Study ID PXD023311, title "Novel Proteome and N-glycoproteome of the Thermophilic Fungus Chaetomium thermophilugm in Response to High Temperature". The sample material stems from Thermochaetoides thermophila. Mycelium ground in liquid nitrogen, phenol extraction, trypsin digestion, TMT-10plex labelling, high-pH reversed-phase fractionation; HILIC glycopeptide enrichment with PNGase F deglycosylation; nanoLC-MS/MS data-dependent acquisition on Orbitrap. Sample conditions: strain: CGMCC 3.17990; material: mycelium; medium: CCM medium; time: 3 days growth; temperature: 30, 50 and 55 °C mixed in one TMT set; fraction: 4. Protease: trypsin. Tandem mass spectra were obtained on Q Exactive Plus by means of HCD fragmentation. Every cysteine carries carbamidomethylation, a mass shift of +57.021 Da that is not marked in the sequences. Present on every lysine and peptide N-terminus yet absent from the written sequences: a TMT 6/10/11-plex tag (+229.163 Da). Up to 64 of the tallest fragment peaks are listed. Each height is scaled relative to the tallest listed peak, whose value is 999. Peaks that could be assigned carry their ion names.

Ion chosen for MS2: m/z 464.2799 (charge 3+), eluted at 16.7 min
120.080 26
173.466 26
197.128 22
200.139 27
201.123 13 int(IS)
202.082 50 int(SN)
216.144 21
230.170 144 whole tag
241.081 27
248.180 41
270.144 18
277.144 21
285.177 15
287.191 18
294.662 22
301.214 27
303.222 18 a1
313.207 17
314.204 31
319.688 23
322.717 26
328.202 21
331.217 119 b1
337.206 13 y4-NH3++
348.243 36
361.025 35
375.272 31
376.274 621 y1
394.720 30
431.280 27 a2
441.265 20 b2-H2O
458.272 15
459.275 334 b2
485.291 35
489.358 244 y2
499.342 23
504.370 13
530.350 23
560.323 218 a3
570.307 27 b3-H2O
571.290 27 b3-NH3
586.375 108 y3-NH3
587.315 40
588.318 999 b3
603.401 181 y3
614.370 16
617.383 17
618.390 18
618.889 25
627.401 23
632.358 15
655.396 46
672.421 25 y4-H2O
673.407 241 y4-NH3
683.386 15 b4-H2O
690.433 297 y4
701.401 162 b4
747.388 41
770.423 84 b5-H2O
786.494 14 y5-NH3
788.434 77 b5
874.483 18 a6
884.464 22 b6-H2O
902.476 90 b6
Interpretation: TQEISNLK
Probability correct: 99%
PTMs: only the fixed ones | Molecular formula: C55[13C]8H109N13[15N]2O19 | Monoisotopic mass: 1389.8233 Da | Precursor error: -3.9 ppm | Intensity explained: 82% | Bond coverage: 7 of 7 | Source protein: Uncharacterized protein (CTHT_0029880, G0S8H3) | Protein's organism: Chaetomium thermophilum | Measured neutral mass: 1389.818 Da | Residues whose order the peaks leave open: none